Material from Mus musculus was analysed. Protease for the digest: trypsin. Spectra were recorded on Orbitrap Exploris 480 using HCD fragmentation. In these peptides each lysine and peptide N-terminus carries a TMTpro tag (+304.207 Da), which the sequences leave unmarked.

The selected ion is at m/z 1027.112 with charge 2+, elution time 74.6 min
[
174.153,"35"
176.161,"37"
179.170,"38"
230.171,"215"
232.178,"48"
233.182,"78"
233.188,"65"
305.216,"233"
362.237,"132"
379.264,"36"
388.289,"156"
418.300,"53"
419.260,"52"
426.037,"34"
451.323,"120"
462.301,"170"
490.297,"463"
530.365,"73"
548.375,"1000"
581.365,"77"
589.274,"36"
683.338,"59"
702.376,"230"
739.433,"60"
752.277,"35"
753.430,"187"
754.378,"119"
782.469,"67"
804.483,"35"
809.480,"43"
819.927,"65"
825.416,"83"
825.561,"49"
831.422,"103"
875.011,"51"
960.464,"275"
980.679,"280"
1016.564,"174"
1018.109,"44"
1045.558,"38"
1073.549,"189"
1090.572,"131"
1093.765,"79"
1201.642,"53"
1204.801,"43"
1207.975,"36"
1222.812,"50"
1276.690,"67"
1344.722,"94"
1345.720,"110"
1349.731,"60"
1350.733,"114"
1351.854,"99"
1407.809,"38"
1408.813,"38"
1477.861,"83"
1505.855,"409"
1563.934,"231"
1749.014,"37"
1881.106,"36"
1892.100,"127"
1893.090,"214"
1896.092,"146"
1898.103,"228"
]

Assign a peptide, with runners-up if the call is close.
GQPDEELKPK, 0.99

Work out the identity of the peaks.
- y2, 548.375
- b2, 490.297
- b8, 1505.855
- y3, 980.679
- b6, 960.464
- whole tag, 305.216
- y8, 1563.934
- b4, 702.376
- b7, 1073.549
- b8++, 753.430
- internal PDEELK, 1016.564
- a2, 462.301
- b1, 362.237
- y1, 451.323
- b5, 831.422
- y6, 1351.854
- a8, 1477.861
- y4, 1093.765
- y2-H2O, 530.365
- y8++, 782.469
- y5, 1222.812
- prec-H2O++, 1018.109
- y5-H2O, 1204.801
- a7, 1045.558
- internal EELK, 804.483

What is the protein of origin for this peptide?
Tyrosine--tRNA ligase, cytoplasmic (Yars1, Q91WQ3), residues 475 to 484.

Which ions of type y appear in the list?
y1, y2, y3, y4, y5, y6 and y8.

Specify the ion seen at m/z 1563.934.
Peak m/z 1563.934 -> y8: the last 8 residues (PDEELKPK), charge 1+.